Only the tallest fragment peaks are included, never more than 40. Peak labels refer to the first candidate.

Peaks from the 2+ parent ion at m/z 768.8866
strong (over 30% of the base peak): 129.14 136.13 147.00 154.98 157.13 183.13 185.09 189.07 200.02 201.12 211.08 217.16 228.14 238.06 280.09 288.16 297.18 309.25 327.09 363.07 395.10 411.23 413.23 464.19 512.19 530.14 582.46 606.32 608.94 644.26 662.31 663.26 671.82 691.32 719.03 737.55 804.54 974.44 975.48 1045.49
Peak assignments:
- y_1, 147.00
- a_2, 200.02
- b_2-NH3, 211.08
- b_2, 228.14
- b_3-H3PO4, 297.18
- y_3, 363.07
- b_3, 395.10
- y_4, 464.19
- y_6, 691.32
- y_7, 804.54
- y_9, 974.44
- b_10-H3PO4, 975.48
- y_10, 1045.49
First choice: NLS[Phospho]PAAVINLTSEK
Assignment confidence: 0.99
Calculated monoisotopic mass: 1535.7596 Da; Precursor mass error: -0.6 ppm; Share of listed intensity explained: 32%; Bond coverage: 9 of 13; Protein match: Amyloid beta precursor protein binding family B member 2 (Apbb2, Q9DBR4); Species: Mus musculus

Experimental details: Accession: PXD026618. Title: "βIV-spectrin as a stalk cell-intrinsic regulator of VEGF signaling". Organism: Mus musculus. Experimental condition: material: endothelial cells; extract: phosphopeptide enrichment, Fe-NTA. Spectrometer: Orbitrap Fusion Lumos. Fragments were measured at unit resolution, so match them within 0.5 m/z.